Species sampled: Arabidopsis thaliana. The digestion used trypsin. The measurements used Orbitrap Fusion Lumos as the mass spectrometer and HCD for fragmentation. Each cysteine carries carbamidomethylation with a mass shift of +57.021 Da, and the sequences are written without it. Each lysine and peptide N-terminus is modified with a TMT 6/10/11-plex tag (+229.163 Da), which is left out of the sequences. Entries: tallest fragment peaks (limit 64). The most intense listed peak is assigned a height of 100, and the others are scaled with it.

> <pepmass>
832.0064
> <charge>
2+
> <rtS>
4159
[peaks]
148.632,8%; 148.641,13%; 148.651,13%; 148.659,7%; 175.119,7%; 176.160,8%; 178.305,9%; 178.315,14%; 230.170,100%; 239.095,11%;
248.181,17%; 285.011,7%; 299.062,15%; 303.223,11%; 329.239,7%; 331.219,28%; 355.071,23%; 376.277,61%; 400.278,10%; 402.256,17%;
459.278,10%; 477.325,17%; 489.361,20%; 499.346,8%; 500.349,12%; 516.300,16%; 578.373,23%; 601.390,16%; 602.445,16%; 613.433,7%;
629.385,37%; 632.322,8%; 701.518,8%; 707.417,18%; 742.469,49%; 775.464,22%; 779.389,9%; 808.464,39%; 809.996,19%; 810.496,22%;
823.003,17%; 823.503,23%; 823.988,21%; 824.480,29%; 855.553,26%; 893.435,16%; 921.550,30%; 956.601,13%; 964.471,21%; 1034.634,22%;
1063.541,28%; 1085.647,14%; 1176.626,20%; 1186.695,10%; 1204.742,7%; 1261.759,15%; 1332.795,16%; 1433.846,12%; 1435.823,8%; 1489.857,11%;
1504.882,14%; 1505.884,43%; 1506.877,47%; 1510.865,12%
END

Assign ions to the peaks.
y1 +K 376.277; y2 +T 477.325; y3 +T 578.373; y4 +E 707.417; y5 +T 808.464; y6 +L 921.550; y7 +L 1034.634; y9 +GL 1204.742; y10 +G 1261.759; y11 +A 1332.795; b1 +T 331.219; b2 +A 402.256; b3 +G 459.278; b4 +G 516.300; b5 +L 629.385; b6 +L 742.469; b7 +L 855.553; b8 +T 956.601; b9 +E 1085.647; b10 +T 1186.695; a1 303.223; a5 601.390; p-H2O 2+ 823.003; p-NH3 2+ 823.503; cleaved tag 230.170

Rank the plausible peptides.
TAGGLLLTETTK
Certainty: 99%
Not ruled out: n/a
Probable second peptide in the scan: SNSNFNAVILK (2+, m/z 832.99): y2 489.361; y3 602.445; b4 632.322; y4 701.518; b5 779.389; b6 893.435; b7 964.471; b8 1063.541; b9 1176.626